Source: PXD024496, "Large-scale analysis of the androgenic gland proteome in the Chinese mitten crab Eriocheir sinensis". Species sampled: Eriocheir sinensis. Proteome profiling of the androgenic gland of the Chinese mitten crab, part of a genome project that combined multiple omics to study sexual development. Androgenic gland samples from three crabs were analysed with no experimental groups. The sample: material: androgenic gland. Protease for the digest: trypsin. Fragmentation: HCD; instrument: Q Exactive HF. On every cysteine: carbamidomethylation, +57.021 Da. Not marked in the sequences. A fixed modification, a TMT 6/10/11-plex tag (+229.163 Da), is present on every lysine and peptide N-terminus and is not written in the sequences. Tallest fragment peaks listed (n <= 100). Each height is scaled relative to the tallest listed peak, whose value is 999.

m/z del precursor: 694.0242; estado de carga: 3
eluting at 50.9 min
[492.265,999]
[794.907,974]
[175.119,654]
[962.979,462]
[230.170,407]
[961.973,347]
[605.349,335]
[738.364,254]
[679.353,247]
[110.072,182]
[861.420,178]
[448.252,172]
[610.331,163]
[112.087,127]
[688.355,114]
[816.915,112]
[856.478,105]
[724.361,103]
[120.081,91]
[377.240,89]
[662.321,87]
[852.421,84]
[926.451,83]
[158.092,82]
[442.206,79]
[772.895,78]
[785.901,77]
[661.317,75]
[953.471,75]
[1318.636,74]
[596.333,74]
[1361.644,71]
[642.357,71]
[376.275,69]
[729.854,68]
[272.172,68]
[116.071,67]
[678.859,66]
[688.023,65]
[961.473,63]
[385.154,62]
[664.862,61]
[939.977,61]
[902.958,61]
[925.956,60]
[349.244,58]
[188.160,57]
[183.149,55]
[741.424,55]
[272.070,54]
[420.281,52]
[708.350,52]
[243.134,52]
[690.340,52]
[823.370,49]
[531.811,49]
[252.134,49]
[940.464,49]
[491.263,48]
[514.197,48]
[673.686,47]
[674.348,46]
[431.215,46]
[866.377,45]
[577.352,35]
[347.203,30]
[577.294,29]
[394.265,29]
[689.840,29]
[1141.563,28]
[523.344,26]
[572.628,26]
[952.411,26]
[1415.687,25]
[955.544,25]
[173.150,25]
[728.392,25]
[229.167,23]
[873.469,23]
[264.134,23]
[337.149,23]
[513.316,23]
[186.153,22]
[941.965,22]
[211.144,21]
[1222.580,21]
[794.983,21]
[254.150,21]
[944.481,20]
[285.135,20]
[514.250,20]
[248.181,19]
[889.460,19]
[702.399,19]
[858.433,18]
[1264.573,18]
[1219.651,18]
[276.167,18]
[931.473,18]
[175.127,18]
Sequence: FDLPPGVLEHFETATR with a sodium ion in place of a proton (+21.982 Da) (unlocalised), 0.90
Annotated peaks:
110.072 immonium H
112.087 immonium R-NH3
120.081 immonium F
158.092 y1-NH3
175.119 y1
183.149 LP-CO internal
211.144 LP internal
230.170 cleaved tag
252.134 PPG internal
254.150 PGV internal
276.167 y2
285.135 HF internal
347.203 y3
349.244 a1
377.240 b1
431.215 y7++
448.252 y4
492.265 b2
577.294 y5
577.352 a3
605.349 b3
678.859 b10++
688.023 prec-H2O+++
688.355 prec-NH3+++
689.840 y12++
702.399 b4
724.361 y6
729.854 y13-NH3++
738.364 y13++
785.901 y14-H2O++
794.907 y14++
816.915 b12++
852.421 y15++
856.478 b6
858.433 b13-H2O++
861.420 y7
902.958 b14++
944.481 b15-H2O++
955.544 b7
1219.651 b9
1361.644 y12-NH3